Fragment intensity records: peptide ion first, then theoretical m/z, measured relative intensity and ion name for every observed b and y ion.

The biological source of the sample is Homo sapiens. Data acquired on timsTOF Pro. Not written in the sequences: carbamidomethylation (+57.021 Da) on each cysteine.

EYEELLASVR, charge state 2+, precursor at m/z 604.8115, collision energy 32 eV
• 274.187 42 y2
• 293.113 44 b2
• 422.156 29 b3
• 432.257 43 y4
• 545.341 35 y5
• 658.425 41 y6
• 664.282 37 b5
• 787.467 100 y7
• 916.510 24 y8

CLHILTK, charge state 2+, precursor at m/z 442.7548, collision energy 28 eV
• 361.245 100 y3
• 411.181 65 b3
• 474.329 34 y4
• 524.265 60 b4
• 611.388 29 y5
• 637.349 10 b5
• 724.472 53 y6

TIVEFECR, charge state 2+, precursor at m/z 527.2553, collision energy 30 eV
• 215.139 42 b2
• 335.150 92 y2
• 464.192 35 y3
• 611.261 38 y4
• 740.303 76 y5
• 839.372 100 y6
• 879.392 27 b7

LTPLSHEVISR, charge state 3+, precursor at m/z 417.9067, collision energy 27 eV
• 262.151 72 y2
• 370.706 69 y6++
• 375.235 54 y3
• 414.222 71 y7++
• 470.764 72 y8++
• 474.303 38 y4
• 519.291 62 y9++
• 603.346 100 y5
• 740.405 54 y6
• 827.437 89 y7
• 940.521 53 y8

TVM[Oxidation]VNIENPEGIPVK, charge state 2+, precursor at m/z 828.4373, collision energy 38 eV
• 343.234 52 y3
• 348.159 36 b3
• 561.270 88 b5
• 674.354 53 b6
• 739.435 88 y7
• 803.397 75 b7
• 853.478 94 y8
• 917.440 68 b8
• 982.520 96 y9
• 1095.604 81 y10
• 1143.535 100 b10
• 1200.557 86 b11
• 1209.647 71 y11
• 1308.716 60 y12
• 1313.641 50 b12

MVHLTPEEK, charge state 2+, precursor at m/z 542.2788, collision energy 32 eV
• 276.155 65 y2
• 368.175 60 b3
• 405.198 40 y3
• 481.259 36 b4
• 502.251 69 y4
• 582.307 21 b5
• 603.298 41 y5
• 679.360 39 b6
• 716.383 41 y6
• 808.402 33 b7
• 853.441 100 y7
• 937.445 13 b8

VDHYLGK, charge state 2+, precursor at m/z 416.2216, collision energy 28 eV
• 215.103 70 b2
• 317.218 42 y3
• 352.162 36 b3
• 480.282 100 y4
• 515.225 49 b4
• 617.341 31 y5
• 628.309 31 b5
• 685.330 41 b6
• 732.367 35 y6

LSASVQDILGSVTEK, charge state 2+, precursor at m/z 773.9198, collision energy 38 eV
• 359.193 51 b4
• 458.261 47 b5
• 476.271 58 y4
• 563.304 52 y5
• 620.325 77 y6
• 733.409 41 y7
• 814.430 80 b8
• 846.493 100 y8
• 927.515 12 b9
• 961.520 41 y9
• 1089.579 52 y10
• 1188.647 44 y11
• 1275.679 56 y12

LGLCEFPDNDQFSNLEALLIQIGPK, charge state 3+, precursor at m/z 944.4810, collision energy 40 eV
• 301.187 100 y3
• 414.271 50 y4
• 444.228 65 b4
• 542.330 78 y5
• 573.270 58 b5
• 655.414 37 y6
• 720.339 33 b6
• 768.498 46 y7
• 881.582 61 y8
• 952.619 35 y9
• 1081.662 55 y10

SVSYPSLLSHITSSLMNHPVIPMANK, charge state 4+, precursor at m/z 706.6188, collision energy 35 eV
• 274.140 54 b3
• 332.193 48 y3
• 503.779 38 y9++
• 560.286 100 y5
• 626.320 11 y11++
• 673.370 16 y6
• 682.862 40 y12++
• 726.379 20 y13++
• 772.439 29 y7
• 820.418 54 y15++
• 869.491 50 y8
• 945.490 47 y17++
• 1006.550 50 y9
• 1045.548 38 y19++
• 1120.593 29 y10
• 1194.132 43 y22++

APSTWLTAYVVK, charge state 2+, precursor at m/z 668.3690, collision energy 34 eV
• 579.350 76 y5
• 680.398 59 y6
• 793.482 14 y7
• 979.561 48 y8
• 1080.609 85 y9
• 1090.557 77 b10
• 1167.641 100 y10

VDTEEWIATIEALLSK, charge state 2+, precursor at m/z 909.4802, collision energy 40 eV
• 234.145 80 y2
• 347.229 68 y3
• 445.193 98 b4
• 531.350 67 y5
• 574.235 74 b5
• 660.393 86 y6
• 760.315 42 b6
• 773.477 66 y7
• 873.399 55 b7
• 874.524 100 y8
• 944.436 16 b8
• 945.562 89 y9
• 1058.646 35 y10
• 1244.725 80 y11
• 1358.647 54 b12
• 1373.767 66 y12

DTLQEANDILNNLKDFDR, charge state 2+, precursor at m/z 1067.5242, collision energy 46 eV
• 330.166 81 b3
• 437.214 77 y3
• 458.225 65 b4
• 552.241 91 y4
• 587.267 85 b5
• 658.304 89 b6
• 680.336 79 y5
• 793.420 19 y6
• 887.374 53 b8
• 907.463 29 y7
• 1000.458 79 b9
• 1021.506 58 y8
• 1113.542 43 b10
• 1134.590 32 y9
• 1247.674 87 y10
• 1362.701 37 y11
• 1454.712 100 b13
• 1476.744 7 y12
• 1547.781 52 y13

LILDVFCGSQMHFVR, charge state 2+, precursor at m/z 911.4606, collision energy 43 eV
• 421.256 100 y3
• 455.286 57 b4
• 554.355 32 b5
• 558.315 31 y4
• 689.355 58 y5
• 701.423 30 b6
• 817.414 67 y6
• 904.446 76 y7
• 918.475 34 b8
• 961.467 76 y8
• 1121.498 59 y9
• 1268.566 31 y10
• 1401.665 52 b12
• 1482.662 35 y12